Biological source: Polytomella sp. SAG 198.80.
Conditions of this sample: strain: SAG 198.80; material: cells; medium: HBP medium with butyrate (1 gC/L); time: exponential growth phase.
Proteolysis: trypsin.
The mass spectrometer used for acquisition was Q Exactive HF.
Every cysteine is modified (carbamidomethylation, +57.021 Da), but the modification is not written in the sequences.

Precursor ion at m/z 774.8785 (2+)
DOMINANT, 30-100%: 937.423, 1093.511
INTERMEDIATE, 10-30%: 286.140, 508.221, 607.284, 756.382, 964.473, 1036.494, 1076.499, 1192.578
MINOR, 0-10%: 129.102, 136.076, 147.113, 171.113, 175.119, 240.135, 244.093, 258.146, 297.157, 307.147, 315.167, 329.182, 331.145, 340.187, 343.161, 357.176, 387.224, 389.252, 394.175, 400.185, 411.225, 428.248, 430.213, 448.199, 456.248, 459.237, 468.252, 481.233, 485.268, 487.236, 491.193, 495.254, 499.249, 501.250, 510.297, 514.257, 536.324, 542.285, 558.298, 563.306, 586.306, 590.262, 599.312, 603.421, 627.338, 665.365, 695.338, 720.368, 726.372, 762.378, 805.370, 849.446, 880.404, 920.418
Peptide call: IGDAVGVGCLVNSCK
Assignment confidence: 99%
PTMs: only the fixed ones | Calculated monoisotopic mass: 1547.7436 Da | Protein: Enoyl reductase (ER) domain-containing protein (PPAR00522_LOCUS9525, A0A7S0UZI6) | Protein positions: 159-173
Ions assigned:
ion	m/z
y1-H2O	129.102
y1	147.113
b2	171.113
GDA internal	244.093
a3	258.146
b3	286.140
y2	307.147
a4	329.182
GCL internal	331.145
GDAV internal	343.161
b4	357.176
y3	394.175
a5	428.248
VGCL internal	430.213
b5	456.248
CLVN internal	487.236
y4-NH3	491.193
b6-H2O	495.254
y4	508.221
y5-NH3	590.262
y5	607.284
y6	720.368
y7	880.404
y8	937.423
y9	1036.494
y10-NH3	1076.499
y10	1093.511
y11	1192.578